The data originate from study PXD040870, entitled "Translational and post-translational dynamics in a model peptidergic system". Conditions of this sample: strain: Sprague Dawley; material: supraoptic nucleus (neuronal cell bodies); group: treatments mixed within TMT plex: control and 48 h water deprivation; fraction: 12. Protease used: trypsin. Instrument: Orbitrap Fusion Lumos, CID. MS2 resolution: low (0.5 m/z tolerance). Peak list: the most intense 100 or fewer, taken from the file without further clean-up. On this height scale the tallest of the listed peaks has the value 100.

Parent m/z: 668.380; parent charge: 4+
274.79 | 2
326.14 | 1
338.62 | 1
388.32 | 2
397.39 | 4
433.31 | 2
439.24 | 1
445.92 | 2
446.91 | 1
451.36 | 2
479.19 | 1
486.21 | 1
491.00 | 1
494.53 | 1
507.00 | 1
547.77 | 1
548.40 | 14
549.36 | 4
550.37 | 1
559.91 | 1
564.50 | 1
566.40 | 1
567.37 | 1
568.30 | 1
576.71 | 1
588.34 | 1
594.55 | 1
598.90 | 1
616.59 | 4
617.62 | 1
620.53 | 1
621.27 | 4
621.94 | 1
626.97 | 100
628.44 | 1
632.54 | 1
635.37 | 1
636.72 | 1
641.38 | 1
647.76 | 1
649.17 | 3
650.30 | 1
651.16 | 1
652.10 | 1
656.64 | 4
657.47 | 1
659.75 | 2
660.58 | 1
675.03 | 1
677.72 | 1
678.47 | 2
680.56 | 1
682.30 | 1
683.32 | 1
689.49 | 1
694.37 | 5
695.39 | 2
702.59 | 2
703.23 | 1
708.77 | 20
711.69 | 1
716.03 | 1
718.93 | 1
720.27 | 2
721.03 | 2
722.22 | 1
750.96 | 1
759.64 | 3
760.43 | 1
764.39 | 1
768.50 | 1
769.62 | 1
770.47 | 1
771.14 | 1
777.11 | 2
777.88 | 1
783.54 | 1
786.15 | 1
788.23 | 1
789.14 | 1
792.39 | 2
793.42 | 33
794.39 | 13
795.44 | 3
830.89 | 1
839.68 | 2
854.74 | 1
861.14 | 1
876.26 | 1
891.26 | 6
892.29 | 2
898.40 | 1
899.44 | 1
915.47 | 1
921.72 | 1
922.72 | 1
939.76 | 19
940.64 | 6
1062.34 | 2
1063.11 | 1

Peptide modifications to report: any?
Yes, it carries a TMTpro tag on the N-terminus, a TMTpro tag on K14 and a TMTpro tag on K16.

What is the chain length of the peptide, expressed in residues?
Residue count: 16.

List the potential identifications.
[TMTpro]-SSSQVPPMLQDTDK[TMTpro]PK[TMTpro] (99%)

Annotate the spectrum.
548.40 = y2 | 549.36 = y2 13C | 616.59 = b9²⁺ | 626.97 = y11³⁺ | 656.64 = y6²⁺ | 659.75 = y12³⁺ | 694.37 = b4 | 695.39 = b4 13C | 702.59 = y13³⁺ | 777.11 = y8²⁺ | 793.42 = b5 | 794.39 = b5 13C | 891.26 = y10²⁺ | 939.76 = y11²⁺ | 1062.34 = b14²⁺